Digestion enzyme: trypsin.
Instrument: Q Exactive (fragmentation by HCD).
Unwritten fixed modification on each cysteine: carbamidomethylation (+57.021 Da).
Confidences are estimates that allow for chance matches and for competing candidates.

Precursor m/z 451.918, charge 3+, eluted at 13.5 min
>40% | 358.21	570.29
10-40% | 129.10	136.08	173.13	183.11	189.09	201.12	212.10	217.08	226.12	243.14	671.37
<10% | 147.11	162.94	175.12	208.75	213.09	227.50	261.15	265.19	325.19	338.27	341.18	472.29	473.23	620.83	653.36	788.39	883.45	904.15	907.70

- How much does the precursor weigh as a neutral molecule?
  That works out to 1352.732 Da: (m/z − 1.00728) × 3.

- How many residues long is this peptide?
  12 residues in total.

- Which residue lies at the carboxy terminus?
  Lysine, K.

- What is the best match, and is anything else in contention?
  ISEVNKIPDPNK
Estimated confidence: confident, 99%

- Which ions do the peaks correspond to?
  y_3: 358.21
y_5: 570.29
y_1-H2O: 129.10
int(SE): 217.08
b_6: 671.37
a_2: 173.13
b_2: 201.12
y_2-H2O: 243.14
int(PN): 212.10
int(SE-CO): 189.09
b_2-H2O: 183.11
y_11++: 620.83
y_3-NH3: 341.18
y_1: 147.11
y_2: 261.15
int(PD): 213.09
b_6-H2O: 653.36
y_4: 473.23

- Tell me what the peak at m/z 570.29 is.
  The ion y_5 gives the peak at m/z 570.29; it corresponds to the last 5 residues (PDPNK), charge 1+.